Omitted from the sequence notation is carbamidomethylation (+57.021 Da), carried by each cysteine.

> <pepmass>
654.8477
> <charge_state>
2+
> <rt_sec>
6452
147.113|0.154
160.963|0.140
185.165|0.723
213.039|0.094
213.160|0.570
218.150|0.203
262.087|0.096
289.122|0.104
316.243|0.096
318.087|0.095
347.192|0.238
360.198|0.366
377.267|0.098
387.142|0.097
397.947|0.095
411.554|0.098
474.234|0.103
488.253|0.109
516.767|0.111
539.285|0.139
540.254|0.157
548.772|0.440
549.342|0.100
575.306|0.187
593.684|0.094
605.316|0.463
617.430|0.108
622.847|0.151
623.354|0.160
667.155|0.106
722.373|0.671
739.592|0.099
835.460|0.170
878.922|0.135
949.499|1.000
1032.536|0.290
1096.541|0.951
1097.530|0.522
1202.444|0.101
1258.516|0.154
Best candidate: VLM[Oxidation]NLFK[Succinyl]EAK, 99%
Modifications: oxidation on M3 and succinylation on K7
Molecular formula: C59H97N13O18S
Calculated monoisotopic mass: 1307.6795 Da
Bonds covered: 9 of 9
Source protein: Protein ISD11 (ISD11, Q6Q560)
Protein positions: 54-63
Organism: Saccharomyces cerevisiae
Observed mass: 1307.681 Da
Annotated peaks: y7+ (949.499) | y8+ (1096.541) | a2+ (185.165) | y5+ (722.373) | b2+ (213.160) | y9++ (605.316) | y8++ (548.772) | b3+ (360.198) | y8-CH4SO+ (1032.536) | y3+ (347.192) | y2+ (218.150) | y4+ (575.306) | y6+ (835.460) | parent-CH4SO++ isotope (623.354) | y8-NH3++ (540.254) | y1+ (147.113) | parent-CH4SO++ (622.847) | int(LM[Oxidation]NL) (488.253) | b4+ (474.234) | int(M[Oxidation]N) (262.087)

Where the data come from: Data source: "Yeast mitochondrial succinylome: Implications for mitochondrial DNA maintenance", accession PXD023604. The specimen is from Saccharomyces cerevisiae. The study maps lysine succinylation of proteins in purified mitochondria of Saccharomyces cerevisiae. Mitoplasts from wild type and an LSC1 deletion strain (succinyl-CoA ligase subunit) were analysed in biological triplicates, with anti-succinyllysine enrichment and a protein background aliquot. Sample details: material: mitochondria (mitoplasts); genotype: wild type; extract: anti-succinyllysine enrichment. The peptides result from digestion with trypsin. Instrument used: LTQ Orbitrap Elite. Fragmentation used: HCD.